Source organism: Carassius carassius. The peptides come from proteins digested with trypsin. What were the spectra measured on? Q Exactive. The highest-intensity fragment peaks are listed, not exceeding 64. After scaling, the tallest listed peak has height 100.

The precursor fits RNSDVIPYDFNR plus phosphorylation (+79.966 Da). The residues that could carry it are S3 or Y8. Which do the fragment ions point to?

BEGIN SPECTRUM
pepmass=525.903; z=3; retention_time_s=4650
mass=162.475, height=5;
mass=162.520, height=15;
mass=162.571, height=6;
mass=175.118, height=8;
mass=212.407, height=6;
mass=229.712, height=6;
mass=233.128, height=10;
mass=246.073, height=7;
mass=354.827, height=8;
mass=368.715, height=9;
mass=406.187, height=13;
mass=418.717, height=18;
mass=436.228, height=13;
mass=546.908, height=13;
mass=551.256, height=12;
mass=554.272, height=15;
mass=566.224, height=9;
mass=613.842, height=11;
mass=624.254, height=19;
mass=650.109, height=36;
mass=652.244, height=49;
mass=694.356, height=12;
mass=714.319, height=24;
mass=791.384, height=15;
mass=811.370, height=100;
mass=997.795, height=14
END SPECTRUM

Putting the modification on S3 matches b5 at 652.244, y5 at 714.319 and y6 at 811.370; putting it on Y8 does not. The answer is S3, corresponding to RNS(ph)DVIPYDFNR.

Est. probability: 99%
Ion assignments:
| m/z | ion |
|---|---|
| 811.370 | y6 |
| 652.244 | b5 |
| 714.319 | y5 |
| 554.272 | b5-H3PO4 |
| 406.187 | y6++ |
| 436.228 | y3 |
| 551.256 | y4 |
| 175.118 | y1 |